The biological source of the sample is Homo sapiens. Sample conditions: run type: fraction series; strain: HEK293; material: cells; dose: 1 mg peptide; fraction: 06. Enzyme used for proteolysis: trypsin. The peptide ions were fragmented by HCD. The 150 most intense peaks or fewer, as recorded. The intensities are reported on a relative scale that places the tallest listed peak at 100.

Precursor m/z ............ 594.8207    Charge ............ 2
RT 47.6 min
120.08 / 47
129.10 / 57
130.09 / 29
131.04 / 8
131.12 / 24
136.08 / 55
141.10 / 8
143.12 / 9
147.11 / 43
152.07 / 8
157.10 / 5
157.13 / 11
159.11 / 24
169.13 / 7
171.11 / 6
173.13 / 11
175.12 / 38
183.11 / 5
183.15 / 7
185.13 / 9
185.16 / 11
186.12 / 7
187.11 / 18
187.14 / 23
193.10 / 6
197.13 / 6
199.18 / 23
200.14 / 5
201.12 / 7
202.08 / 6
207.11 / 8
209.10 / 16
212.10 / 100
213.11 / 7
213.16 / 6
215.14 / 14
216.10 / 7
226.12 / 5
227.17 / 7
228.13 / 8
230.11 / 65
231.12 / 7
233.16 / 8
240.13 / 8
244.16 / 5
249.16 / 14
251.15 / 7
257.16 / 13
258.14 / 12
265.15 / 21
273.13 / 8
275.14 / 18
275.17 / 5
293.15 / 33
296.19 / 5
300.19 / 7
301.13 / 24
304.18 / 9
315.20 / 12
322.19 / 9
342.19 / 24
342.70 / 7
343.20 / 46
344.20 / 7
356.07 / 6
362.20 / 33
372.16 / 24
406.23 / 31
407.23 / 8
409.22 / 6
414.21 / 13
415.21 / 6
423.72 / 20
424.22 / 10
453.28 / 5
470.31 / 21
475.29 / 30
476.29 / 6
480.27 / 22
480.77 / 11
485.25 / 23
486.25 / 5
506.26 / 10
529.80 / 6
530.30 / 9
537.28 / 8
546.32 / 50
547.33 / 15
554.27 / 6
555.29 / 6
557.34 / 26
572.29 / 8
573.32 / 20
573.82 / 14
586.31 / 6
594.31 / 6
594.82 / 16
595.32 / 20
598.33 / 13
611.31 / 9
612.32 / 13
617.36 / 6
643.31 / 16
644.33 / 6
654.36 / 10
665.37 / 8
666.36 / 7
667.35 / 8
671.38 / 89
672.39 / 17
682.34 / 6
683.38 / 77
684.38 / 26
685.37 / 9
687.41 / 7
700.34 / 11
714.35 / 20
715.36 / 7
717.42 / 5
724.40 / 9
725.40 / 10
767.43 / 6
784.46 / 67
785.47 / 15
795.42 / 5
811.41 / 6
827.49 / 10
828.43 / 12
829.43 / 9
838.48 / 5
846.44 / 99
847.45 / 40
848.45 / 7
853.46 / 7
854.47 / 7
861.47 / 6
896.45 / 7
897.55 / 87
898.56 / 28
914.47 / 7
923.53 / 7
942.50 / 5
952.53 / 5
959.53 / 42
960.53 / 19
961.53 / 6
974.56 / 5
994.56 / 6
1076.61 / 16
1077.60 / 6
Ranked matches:
* [+43.0058]-SVIYHALSQK (confidence 99%)
Modified residues: carbamylation on the N-terminus
Share of listed intensity explained: 55%
Bonds covered: 9 of 9
Protein: Ribonuclease P protein subunit p29 (POP4, O95707)
Location: 3-12
Neutral mass: 1187.627 Da
Peak identities: 129.10 [y1-H2O], 130.09 [y1-NH3], 131.04 [b1], 136.08 [imm(Y)], 147.11 [y1], 157.13 [internal AL-CO], 173.13 [internal LS-CO], 183.11 [internal LS-H2O], 185.13 [internal AL], 185.16 [internal VI-CO], 201.12 [internal LS], 209.10 [internal HA], 212.10 [b2-H2O], 213.11 [b2-H2O 13C], 213.16 [internal VI], 216.10 [internal SQ], 230.11 [b2], 231.12 [b2 13C], 257.16 [y2-H2O], 258.14 [y2-NH3], 265.15 [y5-NH3++], 273.13 [internal YH-CO], 275.17 [y2], 301.13 [internal YH], 315.20 [a3], 322.19 [internal HAL], 342.19 [y6++], 342.70 [y6++ 13C], 343.20 [b3], 344.20 [b3 13C], 362.20 [y3], 372.16 [internal YHA], 409.22 [internal HALS], 414.21 [internal IYH], 415.21 [internal IYH 13C], 423.72 [y7++], 424.22 [y7++ 13C], 475.29 [y4], 476.29 [y4 13C], 480.27 [y8++], 480.77 [y8++ 13C], 485.25 [internal IYHA], 486.25 [internal IYHA 13C], 506.26 [b4], 529.80 [y9++], 546.32 [y5], 547.33 [y5 13C], 586.31 [p-NH3++], 594.82 [p++], 595.32 [p++ 13C], 643.31 [b5], 665.37 [y6-H2O], 666.36 [y6-NH3], 683.38 [y6], 684.38 [y6 13C], 714.35 [b6], 715.36 [b6 13C], 828.43 [y7-H2O], 846.44 [y7], 847.45 [y7 13C], 848.45 [y7 13C2], 896.45 [b8-H2O], 914.47 [b8], 942.50 [y8-NH3], 959.53 [y8], 960.53 [y8 13C], 961.53 [y8 13C2]